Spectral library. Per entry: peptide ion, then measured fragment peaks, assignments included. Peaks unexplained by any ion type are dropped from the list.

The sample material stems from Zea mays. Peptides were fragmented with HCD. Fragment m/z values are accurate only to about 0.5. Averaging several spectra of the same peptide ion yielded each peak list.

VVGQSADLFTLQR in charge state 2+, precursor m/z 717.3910
157.16	5	y1-H2O
171.16	100	a2
175.15	20	y1
199.23	74	b2
238.22	4	b3-H2O
256.15	14	b3
285.22	14	y2-H2O
303.25	12	y2
384.22	5	b4
399.32	5	y3-NH3
416.37	16	y3
417.31	4	y3 iso1
443.25	4	a5
517.40	34	y4
518.41	12	y4 iso1
664.51	46	y5
665.49	23	y5 iso1
777.58	53	y6
778.57	32	y6 iso1
892.63	49	y7
893.60	30	y7 iso1
963.62	40	y8
964.60	30	y8 iso1
1032.65	5	y9-H2O
1050.68	86	y9
1161.68	3	y10-NH3
1178.72	6	y10
1179.70	5	y10 iso1
1217.70	4	y11-H2O
1218.71	11	y11-NH3
1219.70	9	y11-NH3 iso1
1235.73	80	y11
Certainty: 0.99